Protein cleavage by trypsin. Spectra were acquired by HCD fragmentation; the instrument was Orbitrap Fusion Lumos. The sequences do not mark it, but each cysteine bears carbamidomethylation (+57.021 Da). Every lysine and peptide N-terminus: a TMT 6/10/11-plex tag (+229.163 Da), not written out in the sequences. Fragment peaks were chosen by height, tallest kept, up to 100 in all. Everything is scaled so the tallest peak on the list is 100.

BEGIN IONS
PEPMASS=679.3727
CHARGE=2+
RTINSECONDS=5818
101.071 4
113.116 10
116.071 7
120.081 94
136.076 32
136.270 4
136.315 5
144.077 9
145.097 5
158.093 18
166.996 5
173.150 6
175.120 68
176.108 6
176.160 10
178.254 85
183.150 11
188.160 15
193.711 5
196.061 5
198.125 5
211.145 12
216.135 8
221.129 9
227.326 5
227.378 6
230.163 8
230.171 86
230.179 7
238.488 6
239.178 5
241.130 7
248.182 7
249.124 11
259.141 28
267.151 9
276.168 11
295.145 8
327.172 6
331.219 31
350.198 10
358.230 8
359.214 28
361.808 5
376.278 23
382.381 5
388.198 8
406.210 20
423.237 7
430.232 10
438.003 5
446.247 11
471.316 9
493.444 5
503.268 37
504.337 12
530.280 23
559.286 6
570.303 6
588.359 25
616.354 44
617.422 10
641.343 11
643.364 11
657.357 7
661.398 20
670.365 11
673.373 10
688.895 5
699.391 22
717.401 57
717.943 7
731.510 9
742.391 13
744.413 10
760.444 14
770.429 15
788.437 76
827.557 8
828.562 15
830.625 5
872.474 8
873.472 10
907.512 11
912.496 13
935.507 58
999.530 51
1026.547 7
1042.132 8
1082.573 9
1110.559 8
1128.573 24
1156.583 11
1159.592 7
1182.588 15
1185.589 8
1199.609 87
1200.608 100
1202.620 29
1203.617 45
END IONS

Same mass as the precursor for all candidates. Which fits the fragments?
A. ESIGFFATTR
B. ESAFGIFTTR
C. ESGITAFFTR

Chosen: C (ESGITAFFTR).

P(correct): 99%
Annotation: 120.081 -> immonium F; 158.093 -> y1-NH3+; 175.120 -> y1+; 221.129 -> internal FT-CO; 230.171 -> intact tag; 249.124 -> internal FT; 259.141 -> y2-NH3+; 267.151 -> internal FF-CO; 276.168 -> y2+; 295.145 -> internal FF; 331.219 -> a1+; 359.214 -> b1+; 406.210 -> y3-NH3+; 423.237 -> y3+; 446.247 -> b2+; 503.268 -> b3+; 570.303 -> y4+; 588.359 -> a4+; 616.354 -> b4+; 641.343 -> y5+; 670.365 -> p-H2O++; 699.391 -> b5-H2O+; 717.401 -> b5+; 742.391 -> y6+; 760.444 -> a6+; 770.429 -> b6-H2O+; 788.437 -> b6+; 907.512 -> a7+; 912.496 -> y8+; 935.507 -> b7+; 999.530 -> y9+; 1082.573 -> b8+
Likely co-fragmented peptide: GNELTQATYPLLQK, charge 3, m/z 678.73; its peaks: 376.278 -> y1+; 504.337 -> y2+; 530.280 -> b3+; 617.422 -> y3+; 643.364 -> b4+; 744.413 -> b5+; 827.557 -> y5+; 872.474 -> b6+